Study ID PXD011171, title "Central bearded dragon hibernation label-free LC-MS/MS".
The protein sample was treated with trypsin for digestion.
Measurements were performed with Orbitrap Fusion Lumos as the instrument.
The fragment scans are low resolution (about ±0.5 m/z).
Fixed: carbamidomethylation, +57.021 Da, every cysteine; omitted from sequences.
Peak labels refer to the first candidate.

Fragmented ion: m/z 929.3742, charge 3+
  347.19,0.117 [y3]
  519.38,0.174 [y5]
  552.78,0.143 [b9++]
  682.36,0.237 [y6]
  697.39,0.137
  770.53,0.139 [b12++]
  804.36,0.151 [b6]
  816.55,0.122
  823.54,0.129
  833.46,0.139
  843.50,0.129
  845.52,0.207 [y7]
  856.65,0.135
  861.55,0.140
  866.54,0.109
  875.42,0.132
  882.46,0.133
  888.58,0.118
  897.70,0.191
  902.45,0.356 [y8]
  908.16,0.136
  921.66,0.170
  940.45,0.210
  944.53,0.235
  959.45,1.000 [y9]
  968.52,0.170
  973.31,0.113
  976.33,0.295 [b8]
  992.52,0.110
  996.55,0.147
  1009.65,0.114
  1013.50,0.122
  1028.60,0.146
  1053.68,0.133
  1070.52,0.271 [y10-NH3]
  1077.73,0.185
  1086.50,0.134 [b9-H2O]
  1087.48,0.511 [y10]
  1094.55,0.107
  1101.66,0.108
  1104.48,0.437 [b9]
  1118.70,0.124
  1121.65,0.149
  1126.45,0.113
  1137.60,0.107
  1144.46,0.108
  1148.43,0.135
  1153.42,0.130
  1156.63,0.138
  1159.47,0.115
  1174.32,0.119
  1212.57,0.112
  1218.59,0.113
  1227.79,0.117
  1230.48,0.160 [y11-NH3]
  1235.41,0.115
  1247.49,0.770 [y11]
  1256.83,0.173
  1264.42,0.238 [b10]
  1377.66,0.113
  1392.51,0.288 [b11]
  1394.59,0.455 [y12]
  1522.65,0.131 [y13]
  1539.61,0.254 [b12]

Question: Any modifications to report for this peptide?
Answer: No, there is none to report.

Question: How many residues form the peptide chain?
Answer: Peptide length = 23 residues.

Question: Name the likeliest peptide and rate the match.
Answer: CLYHTEGDQCQFCQGGYYGDATR (0.99)

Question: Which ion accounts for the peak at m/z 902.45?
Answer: m/z 902.45 corresponds to y8, i.e. the last 8 residues (GYYGDATR), charge 1+.

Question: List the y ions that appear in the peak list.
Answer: y3, y5, y6, y7, y8, y9, y10, y11, y12 and y13.

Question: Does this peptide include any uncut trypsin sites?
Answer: Count: 0.